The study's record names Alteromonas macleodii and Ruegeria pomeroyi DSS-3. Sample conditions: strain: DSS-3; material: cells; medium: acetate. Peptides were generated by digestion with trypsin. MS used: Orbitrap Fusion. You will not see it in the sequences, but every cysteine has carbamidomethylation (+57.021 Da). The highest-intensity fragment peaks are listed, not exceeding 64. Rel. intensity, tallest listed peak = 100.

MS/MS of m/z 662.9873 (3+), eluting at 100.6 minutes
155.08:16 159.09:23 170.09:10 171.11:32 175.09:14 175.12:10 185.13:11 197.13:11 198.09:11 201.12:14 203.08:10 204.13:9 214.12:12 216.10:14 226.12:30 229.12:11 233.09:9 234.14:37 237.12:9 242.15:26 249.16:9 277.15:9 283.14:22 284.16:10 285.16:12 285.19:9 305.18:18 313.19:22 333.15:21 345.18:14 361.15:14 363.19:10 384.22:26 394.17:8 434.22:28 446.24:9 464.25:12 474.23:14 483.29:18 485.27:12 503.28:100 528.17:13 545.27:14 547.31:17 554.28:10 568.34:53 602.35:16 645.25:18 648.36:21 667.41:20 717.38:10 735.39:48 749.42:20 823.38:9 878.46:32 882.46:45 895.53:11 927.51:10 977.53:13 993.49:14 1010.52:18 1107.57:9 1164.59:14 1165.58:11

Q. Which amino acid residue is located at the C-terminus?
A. K, that is, lysine.

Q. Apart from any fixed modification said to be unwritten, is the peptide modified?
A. No modifications to list.

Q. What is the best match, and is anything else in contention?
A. {"GGTYLAMEGPQFSTLAESK": "near certain"}

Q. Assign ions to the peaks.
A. b3-H2O+ (198.09); b3+ (216.10); y2+ (234.14); internal GPQ (283.14); y3-H2O+ (345.18); b4-H2O+ (361.15); y3+ (363.19); y4+ (434.22); b5-H2O+ (474.23); b6-H2O+ (545.27); y5+ (547.31); y10++ (554.28); y6+ (648.36); y7-H2O+ (717.38); y7+ (735.39); y8+ (882.46); y9-NH3+ (993.49); y9+ (1010.52); y10+ (1107.57); y11+ (1164.59)
Looks chimeric with: AVAAAVLGDGNAVEFVPTTGK [z=3] - b2+ (171.11); y2+ (204.13); b3+ (242.15); y3+ (305.18); b4+ (313.19); b5+ (384.22); b6+ (483.29); y5+ (503.28); y6+ (602.35); y7+ (749.42); y8+ (878.46); y9+ (977.53)